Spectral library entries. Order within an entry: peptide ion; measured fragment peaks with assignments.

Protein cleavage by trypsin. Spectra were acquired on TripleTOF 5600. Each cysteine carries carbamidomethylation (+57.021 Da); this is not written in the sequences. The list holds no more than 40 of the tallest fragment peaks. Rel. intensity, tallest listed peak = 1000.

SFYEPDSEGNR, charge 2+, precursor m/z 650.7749
```
136.07, 84 "imm(Y)"
207.11, 208 "a2"
217.08, 19 "int SE"
235.11, 122 "b2"
265.12, 90 "int YE-CO"
293.11, 78 "int YE"
293.12, 32
311.13, 19
329.15, 19 "y3-NH3"
346.19, 70 "y3"
364.16, 19
380.15, 26
398.17, 71 "b3"
429.16, 25 "int EPDS"
458.20, 19 "y4-NH3"
499.22, 32
527.21, 111 "b4"
527.24, 19
533.73, 51 "y9 2+"
544.23, 27
562.26, 169 "y5"
642.26, 27 "parent-NH3 2+"
677.29, 77 "y6"
740.26, 19
748.85, 13
756.30, 27
756.35, 21
757.33, 13 "y7-NH3"
774.34, 90 "y7"
774.34, 1000
885.37, 38 "y8-H2O"
903.37, 67 "y8"
903.40, 58
955.37, 19 "b8"
1030.42, 13
1048.45, 32 "y9-H2O"
1066.43, 97
1066.45, 207 "y9"
1066.49, 45
1300.54, 429
```
Estimated confidence: 99%

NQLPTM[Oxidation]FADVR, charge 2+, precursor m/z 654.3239
```
129.06, 55
132.07, 69
215.12, 63 "a2"
226.08, 182 "b2-NH3"
229.12, 45
243.11, 721 "b2"
274.19, 422 "y2"
280.13, 55
294.15, 57
321.16, 76
339.17, 110 "b3-NH3"
356.20, 435 "b3"
401.22, 49
476.74, 55
526.29, 45
607.33, 69 "y5"
618.32, 45
645.32, 73 "parent-H2O 2+"
664.35, 69
679.27, 97 "int PTM[Oxidation]FAD"
748.40, 42
791.40, 42
792.38, 45
793.42, 45
826.44, 45
855.41, 55 "y7"
870.43, 69
888.40, 83
888.46, 569 "y8-CH4SO"
888.48, 367
934.42, 55
952.45, 1000 "y8"
952.48, 308
952.50, 167
1001.57, 114
1002.54, 83
1065.52, 55
1065.54, 459 "y9"
1273.60, 101
1436.54, 55
```
Estimated confidence: 99%

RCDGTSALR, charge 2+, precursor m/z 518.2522
```
157.11, 238
158.09, 240 "y1-NH3"
175.12, 620 "y1"
271.18, 380 "y2-NH3"
272.12, 520
276.07, 180 "int CD"
281.11, 198
360.19, 202 "y7 2+"
362.92, 240
429.25, 196 "y4-NH3"
432.17, 581 "b3"
490.23, 240
509.74, 701 "parent-NH3 2+"
547.33, 260 "y5"
569.30, 240
590.22, 240 "b5"
604.34, 1000 "y6"
605.33, 228
660.24, 440 "b6-NH3"
662.27, 240
677.26, 457 "b6"
702.30, 240
703.28, 380
719.36, 242 "y7"
720.28, 300
720.32, 521
733.32, 180
748.29, 660 "b7"
748.34, 180
749.31, 240
821.33, 196
833.38, 500
833.42, 360
861.39, 682 "b8"
879.40, 441 "y8"
922.41, 121
976.43, 180
999.47, 362
1035.22, 336
```
Estimated confidence: 99%